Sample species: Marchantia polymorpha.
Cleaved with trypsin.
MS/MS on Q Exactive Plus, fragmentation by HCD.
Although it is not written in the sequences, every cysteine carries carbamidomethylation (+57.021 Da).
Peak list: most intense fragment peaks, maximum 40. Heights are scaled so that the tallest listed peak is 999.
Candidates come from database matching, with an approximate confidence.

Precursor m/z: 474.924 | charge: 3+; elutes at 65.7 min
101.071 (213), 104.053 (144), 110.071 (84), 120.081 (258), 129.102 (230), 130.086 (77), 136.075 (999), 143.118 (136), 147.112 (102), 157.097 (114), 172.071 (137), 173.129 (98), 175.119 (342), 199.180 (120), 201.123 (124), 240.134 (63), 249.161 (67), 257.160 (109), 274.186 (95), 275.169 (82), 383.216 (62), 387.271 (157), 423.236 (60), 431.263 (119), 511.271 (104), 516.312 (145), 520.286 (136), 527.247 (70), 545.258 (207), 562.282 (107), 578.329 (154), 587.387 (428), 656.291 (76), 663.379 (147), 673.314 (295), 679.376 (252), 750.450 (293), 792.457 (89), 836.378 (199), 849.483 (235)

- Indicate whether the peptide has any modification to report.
  No modification to report.

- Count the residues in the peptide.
  A total of 12 residues.

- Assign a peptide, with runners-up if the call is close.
  KEDTAQYLSLVR (prob. 99%)

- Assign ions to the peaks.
  immonium Y = 136.075, y5 = 587.387, y1 = 175.119, b6 = 673.314, y6 = 750.450, immonium Q = 101.071, b5 = 545.258, b7 = 836.378, y3 = 387.271, internal LS = 201.123, y2-NH3 = 257.160, internal LS-CO = 173.129, y2 = 274.186, b6-NH3 = 656.291, b5-H2O = 527.247, b2-H2O = 240.134
Probable co-eluting peptide: VGLTFGVAGK (2+, m/z 474.78): y1 = 147.112, b2 = 157.097, y3 = 275.169, y5 = 431.263, y6 = 578.329, y7 = 679.376, y8 = 792.457, y9 = 849.483